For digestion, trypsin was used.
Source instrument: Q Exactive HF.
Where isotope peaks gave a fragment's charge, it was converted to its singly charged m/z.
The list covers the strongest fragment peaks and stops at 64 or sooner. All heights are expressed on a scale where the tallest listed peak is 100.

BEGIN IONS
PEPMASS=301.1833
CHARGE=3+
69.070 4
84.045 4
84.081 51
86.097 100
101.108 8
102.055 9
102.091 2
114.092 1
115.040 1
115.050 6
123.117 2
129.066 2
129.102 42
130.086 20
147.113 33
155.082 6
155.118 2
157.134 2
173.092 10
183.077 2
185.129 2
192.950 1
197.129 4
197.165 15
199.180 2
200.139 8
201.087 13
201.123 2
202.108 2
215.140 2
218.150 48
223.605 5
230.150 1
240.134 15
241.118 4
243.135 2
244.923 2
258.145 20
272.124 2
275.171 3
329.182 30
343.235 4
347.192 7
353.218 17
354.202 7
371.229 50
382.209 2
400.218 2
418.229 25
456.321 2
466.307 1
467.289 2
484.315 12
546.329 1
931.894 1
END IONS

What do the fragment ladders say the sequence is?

The precursor ion (m/z 301.1833, charge 3+) has a neutral mass of 900.528 Da.

y ions in order from the C-terminus, measured from water plus a proton (19.018):
y1 147.113: +128.095 = K
y2 218.150: +71.037 = A
y3 347.192: +129.042 = E
y4 418.229: +71.037 = A
Gap between the last y ion and the whole peptide (MH+): 483.31 = a stretch that the mass alone does not identify

b-ion series, N-terminus onward, starting at 1.007 (a proton):
b2 258.145: +257.138 = possibly E + K, or R + T
b3 371.229: +113.084 = L/I
b4 484.315: +113.086 = L/I

Together the steps give <257.138>LLAEAK, with each open stretch written as its mass. Leu and Ile weigh the same, so both are written L.

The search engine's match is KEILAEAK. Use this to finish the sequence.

Gap 257.138 -> KE (257.138)
Peptide mass: 900.528 Da (calculated).

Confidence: very high
Peaks accounted for: 147.113 is y1, 218.150 is y2, 347.192 is y3, 418.229 is y4, 258.145 is b2, 371.229 is b3, 484.315 is b4, 129.102 is y1-H2O, 130.086 is y1-NH3, 200.139 is y2-H2O, 201.123 is y2-NH3, 329.182 is y3-H2O, 400.218 is y4-H2O, 240.134 is b2-H2O, 241.118 is b2-NH3, 353.218 is b3-H2O, 354.202 is b3-NH3, 466.307 is b4-H2O, 467.289 is b4-NH3, 101.108 is a1, 230.150 is a2, 343.235 is a3, 456.321 is a4, 157.134 is internal LA-CO, 173.092 is internal AE-CO, 183.077 is internal AE-H2O, 185.129 is internal LA, 201.087 is internal AE, 215.140 is internal EI-CO, 243.135 is internal EI, 272.124 is internal AEA, 84.045 is immonium E-H2O, 84.081 is immonium K-NH3, 86.097 is immonium L/I, 102.055 is immonium E